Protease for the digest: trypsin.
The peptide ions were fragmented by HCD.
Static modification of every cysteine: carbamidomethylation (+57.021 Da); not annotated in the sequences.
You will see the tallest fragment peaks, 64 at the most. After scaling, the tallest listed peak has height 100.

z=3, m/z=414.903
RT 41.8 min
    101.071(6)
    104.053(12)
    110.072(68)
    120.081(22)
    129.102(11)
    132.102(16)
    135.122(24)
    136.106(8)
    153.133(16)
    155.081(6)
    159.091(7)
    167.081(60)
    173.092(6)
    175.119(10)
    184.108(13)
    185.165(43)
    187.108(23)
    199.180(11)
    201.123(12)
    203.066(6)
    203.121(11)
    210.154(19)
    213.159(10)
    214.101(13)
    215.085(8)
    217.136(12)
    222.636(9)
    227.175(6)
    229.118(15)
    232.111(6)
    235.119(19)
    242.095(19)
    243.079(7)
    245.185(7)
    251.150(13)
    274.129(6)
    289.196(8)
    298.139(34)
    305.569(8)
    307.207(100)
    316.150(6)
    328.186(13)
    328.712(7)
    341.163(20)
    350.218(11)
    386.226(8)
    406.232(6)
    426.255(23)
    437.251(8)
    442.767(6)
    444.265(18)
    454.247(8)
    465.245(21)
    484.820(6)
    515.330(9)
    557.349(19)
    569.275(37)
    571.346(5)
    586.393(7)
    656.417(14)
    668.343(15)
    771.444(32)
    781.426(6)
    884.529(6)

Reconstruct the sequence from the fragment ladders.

Precursor record: m/z 414.903 | charge 3+ | neutral mass 1241.687 Da.

From the C-terminus, the y series, with water plus one proton (19.018) as its origin:
y1 153.133: +134.115 = K(+6.02)
y2 210.154: +57.021 = G
y3 307.207: +97.053 = P
y4 444.265: +137.058 = H
y5 557.349: +113.084 = L/I
y6 656.417: +99.068 = V
y7 771.444: +115.027 = D
y8 884.529: +113.085 = L/I
Step from the last y ion to MH+: 358.17 = residues not identified by this step

Partial sequence: {358.17}LDVLHPGK(+6.02). Leu and Ile weigh the same, so both are written L.

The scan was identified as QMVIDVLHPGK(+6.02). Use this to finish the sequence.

Gap 358.17 -> QMV (358.167)
Calculated mass 1241.690 Da; observed 1241.687 Da.

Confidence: confident, 99%
Ions assigned:
153.133 → y1
210.154 → y2
307.207 → y3
444.265 → y4
222.636 → y4(2+)
557.349 → y5
656.417 → y6
328.712 → y6(2+)
771.444 → y7
386.226 → y7(2+)
884.529 → y8
442.767 → y8(2+)
135.122 → y1-H2O
136.106 → y1-NH3
289.196 → y3-H2O
426.255 → y4-H2O
242.095 → b2-H2O
243.079 → b2-NH3
341.163 → b3-H2O
454.247 → b4-H2O
569.275 → b5-H2O
668.343 → b6-H2O
781.426 → b7-H2O
101.071 → a1
232.111 → a2
155.081 → internal PG
185.165 → internal VI-CO
201.123 → internal ID-CO
213.159 → internal VI
229.118 → internal ID
235.119 → internal HP
251.150 → internal LH
328.186 → internal VID
350.218 → internal VLH
465.245 → internal DVLH
104.053 → immonium M
110.072 → immonium H